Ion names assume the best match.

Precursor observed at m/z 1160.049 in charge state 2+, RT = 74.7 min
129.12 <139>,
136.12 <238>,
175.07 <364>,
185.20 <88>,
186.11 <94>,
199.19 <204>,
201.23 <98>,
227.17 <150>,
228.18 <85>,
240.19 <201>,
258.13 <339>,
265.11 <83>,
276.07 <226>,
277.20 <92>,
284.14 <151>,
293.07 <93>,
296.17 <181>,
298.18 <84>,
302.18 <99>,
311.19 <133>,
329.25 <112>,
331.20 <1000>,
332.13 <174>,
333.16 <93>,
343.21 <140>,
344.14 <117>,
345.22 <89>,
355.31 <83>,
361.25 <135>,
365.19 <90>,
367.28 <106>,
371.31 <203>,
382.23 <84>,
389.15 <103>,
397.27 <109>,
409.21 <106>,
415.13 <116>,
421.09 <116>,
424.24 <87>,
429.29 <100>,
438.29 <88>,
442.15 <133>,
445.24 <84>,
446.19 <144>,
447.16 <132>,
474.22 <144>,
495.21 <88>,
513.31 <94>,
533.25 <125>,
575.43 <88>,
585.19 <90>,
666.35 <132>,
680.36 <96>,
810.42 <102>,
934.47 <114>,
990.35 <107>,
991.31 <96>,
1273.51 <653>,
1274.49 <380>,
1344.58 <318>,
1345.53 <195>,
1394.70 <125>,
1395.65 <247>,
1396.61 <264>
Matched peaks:
m/z 175.07: y1 +R
m/z 331.20: y3 +GV
m/z 446.19: y4 +D
m/z 533.25: y5 +S
m/z 680.36: y6 +F
m/z 990.35: y8 +YF
m/z 1273.51: y11 +PGE
m/z 1344.58: y12 +A
m/z 276.07: b3 +MGS
m/z 389.15: b4 +L
m/z 258.13: b3-H2O
m/z 361.25: a4
m/z 474.22: a5
m/z 136.12: imm. Y
m/z 1274.49: y11+i
m/z 1345.53: y12+i
Top candidate: MGSLLAATTEAPGEYFFSDGVR (prob. 90%)
Chemical formula: C103H155N25O34S; Share of listed intensity explained: 44%; Protein match: Inosine-5'-monophosphate dehydrogenase 1 (IMPDH1, P20839); Position in protein: 386-407; Cleavage: one end was not made by the enzyme; Residues whose order the peaks leave open: M1-S3, L5-E10, P12-E14, Y15-F16, G20-V21

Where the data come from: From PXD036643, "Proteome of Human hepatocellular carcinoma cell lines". The analysed material came from Homo sapiens. The sample: run type: fraction series; strain: HCCLM3; material: cultured cells; health: hepatocellular carcinoma; medium: DMEM with 10% fetal bovine serum; extract: whole-cell lysate tryptic peptides, high-pH reversed-phase fractionated; fraction: 5. The protein sample was treated with trypsin for digestion. These are HCD spectra acquired on Q Exactive HF. Expect fragment mass errors of up to 0.5 m/z.